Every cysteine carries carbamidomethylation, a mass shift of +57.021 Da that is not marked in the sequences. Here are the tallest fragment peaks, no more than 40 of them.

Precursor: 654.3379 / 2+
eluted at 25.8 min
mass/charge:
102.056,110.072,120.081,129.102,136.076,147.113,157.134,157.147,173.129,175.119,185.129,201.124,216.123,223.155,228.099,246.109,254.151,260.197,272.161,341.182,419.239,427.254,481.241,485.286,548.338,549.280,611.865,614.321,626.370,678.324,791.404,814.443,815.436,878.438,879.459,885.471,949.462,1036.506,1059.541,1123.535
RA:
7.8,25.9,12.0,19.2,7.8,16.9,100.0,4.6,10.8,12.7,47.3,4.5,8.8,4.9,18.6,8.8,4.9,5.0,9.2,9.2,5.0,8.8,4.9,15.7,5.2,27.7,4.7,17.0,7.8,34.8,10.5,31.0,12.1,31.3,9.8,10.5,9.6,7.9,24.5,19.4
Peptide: AISSASIEGLM[+15.9949]GR, 99%
Modifications: oxidation on M11
Formula: C53H94N16O20S
Theoretical neutral mass: 1306.6551 Da
Mass error: +4.7 ppm
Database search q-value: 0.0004
Protein match: Nuclear receptor corepressor 2 (NCOR2, Q9Y618)
Location: 1321-1333
Neutral mass: 1306.661 Da
Peak identities: [(175.119, "y1"), (549.280, "y5"), (678.324, "y6"), (791.404, "y7"), (878.438, "y8"), (949.462, "y9"), (1036.506, "y10"), (1123.535, "y11"), (185.129, "b2"), (272.161, "b3"), (614.321, "y6-CH4SO"), (814.443, "y8-CH4SO"), (885.471, "y9-CH4SO"), (1059.541, "y11-CH4SO"), (254.151, "b3-H2O"), (341.182, "b4-H2O"), (157.134, "a2"), (173.129, "int(IS-CO)"), (201.124, "int(IS)"), (228.099, "int(SSA-H2O)"), (246.109, "int(SSA)"), (102.056, "imm E")]

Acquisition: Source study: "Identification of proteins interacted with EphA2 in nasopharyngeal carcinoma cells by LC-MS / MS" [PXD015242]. Source species: Homo sapiens. Sample details: strain: 5-8F nasopharyngeal carcinoma cell line; material: cell lysate; health: nasopharyngeal carcinoma; extract: anti-EphA2 co-immunoprecipitate, SDS-PAGE in-gel tryptic digest. Protease for the digest: trypsin. MS/MS on Q Exactive, fragmentation by HCD.